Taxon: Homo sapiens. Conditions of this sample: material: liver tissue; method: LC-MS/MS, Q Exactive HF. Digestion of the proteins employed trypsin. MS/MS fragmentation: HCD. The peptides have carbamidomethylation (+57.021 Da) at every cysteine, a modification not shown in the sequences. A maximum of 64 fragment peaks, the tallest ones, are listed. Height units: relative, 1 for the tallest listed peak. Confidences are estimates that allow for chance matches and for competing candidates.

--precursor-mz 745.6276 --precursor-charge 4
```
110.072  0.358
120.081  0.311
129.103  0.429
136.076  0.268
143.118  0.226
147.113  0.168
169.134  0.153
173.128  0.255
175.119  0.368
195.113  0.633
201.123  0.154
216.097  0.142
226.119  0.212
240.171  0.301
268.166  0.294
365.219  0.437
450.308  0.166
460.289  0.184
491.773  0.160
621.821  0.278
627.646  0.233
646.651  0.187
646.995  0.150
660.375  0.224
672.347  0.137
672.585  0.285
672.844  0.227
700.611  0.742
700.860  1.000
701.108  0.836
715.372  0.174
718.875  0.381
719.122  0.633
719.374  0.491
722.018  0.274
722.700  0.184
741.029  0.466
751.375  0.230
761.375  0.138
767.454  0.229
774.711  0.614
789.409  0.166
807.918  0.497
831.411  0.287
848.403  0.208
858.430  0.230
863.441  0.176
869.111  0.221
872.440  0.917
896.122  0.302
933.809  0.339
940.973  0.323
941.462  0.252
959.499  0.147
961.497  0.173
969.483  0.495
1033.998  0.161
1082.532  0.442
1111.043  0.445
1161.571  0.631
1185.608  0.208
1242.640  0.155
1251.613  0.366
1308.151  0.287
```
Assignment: (carb)-M(ox)LALGITGPEGHELCRPEAVEAEATLR
Confidence: 90%
Modified residues: carbamylation on the N-terminus and oxidation on M1 | Chemical formula: C125H207N37O43S2 | Calculated mass: 2978.4590 Da | Precursor error: +7.5 ppm | Explained intensity: 42% | From protein: Dihydropyrimidinase (DPYS, Q14117) | Position in protein: 206-232 | Protein's organism: Homo sapiens | Measured neutral mass: 2978.481 Da
Assignments: H immonium = 110.072, y1+ = 175.119, y4+ = 460.289, y16+++ = 627.646, y17+++ = 646.651, y6+ = 660.375, y19+++ = 722.018, y20+++ = 741.029, y13++ = 751.375, y21+++ = 774.711, y7+ = 789.409, y14++ = 807.918, y23+++ = 831.411, y15-H2O++ = 863.441, y24+++ = 869.111, y15++ = 872.440, y16++ = 940.973, y9+ = 959.499, y17++ = 969.483, y18++ = 1033.998, y19++ = 1082.532, y20++ = 1111.043, y21++ = 1161.571, y11+ = 1185.608, b23-H2O++ = 1251.613